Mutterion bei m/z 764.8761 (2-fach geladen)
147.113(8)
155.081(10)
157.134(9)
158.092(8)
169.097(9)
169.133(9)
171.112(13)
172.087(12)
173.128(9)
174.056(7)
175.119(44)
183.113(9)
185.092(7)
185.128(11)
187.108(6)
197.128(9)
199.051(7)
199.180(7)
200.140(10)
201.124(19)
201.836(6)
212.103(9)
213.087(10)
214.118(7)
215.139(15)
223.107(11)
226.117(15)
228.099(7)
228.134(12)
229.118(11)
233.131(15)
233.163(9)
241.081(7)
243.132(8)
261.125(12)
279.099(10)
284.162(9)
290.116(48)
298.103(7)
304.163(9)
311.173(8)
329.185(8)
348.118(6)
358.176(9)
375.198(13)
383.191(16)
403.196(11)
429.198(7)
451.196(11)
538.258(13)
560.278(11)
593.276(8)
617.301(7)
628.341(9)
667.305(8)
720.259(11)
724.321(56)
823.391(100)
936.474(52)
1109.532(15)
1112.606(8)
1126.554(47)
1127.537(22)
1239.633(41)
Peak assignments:
175.119,y1
304.163,y2
375.198,y3
538.258,y4
667.305,y5
724.321,y6
823.391,y7
936.474,y8
1126.554,y9
1239.633,y10
290.116,b3
403.196,b4
593.276,b5
158.092,y1-NH3
358.176,y3-NH3
1109.532,y9-NH3
226.117,b3-CH4SO
233.131,int. M(ox)I-CO
261.125,int. M(ox)I
451.196,int. M(ox)IW(kyn)
Interpretation: AAM(ox)IW(kyn)IVGEYAER (90%)
Modifications: oxidation on M3 and oxidation to kynurenine on W5 | Formula: C68H105N17O21S | Explained intensity: 56% | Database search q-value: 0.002

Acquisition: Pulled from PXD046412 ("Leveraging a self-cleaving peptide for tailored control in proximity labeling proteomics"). The sample was prepared from Homo sapiens. Recorded for this sample: material: cells; extract: streptavidin pull-down of biotinylated proteins. Enzymatic digestion was performed using trypsin. Acquisition was done on Q Exactive HF. Note that fragments of known charge are reported as if singly charged.